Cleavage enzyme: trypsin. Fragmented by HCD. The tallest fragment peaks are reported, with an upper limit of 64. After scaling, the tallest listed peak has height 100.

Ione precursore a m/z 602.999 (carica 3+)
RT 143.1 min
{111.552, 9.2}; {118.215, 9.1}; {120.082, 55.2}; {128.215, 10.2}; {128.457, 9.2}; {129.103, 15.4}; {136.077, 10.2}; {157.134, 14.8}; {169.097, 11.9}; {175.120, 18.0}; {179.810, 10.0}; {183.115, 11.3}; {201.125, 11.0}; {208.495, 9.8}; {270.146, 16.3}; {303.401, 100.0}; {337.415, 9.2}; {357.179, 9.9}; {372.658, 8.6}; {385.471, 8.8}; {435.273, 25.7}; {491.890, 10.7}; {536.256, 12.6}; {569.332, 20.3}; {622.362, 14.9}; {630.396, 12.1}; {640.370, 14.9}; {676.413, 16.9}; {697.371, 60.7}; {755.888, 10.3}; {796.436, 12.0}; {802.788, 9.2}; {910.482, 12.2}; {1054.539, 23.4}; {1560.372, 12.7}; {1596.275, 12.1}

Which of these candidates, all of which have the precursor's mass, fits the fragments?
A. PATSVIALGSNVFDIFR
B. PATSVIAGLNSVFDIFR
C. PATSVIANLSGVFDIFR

A, that is, PATSVIALGSNVFDIFR. Series b and y, matched ions: 11 for A, 9 for B and 9 for C.

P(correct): 0.99
Ion assignments: 120.082 is imm(F), 169.097 is b2, 175.120 is y1, 270.146 is b3, 357.179 is b4, 435.273 is y3, 569.332 is b6, 622.362 is b7-H2O, 640.370 is b7, 697.371 is y5, 796.436 is y6, 910.482 is y7, 1054.539 is y9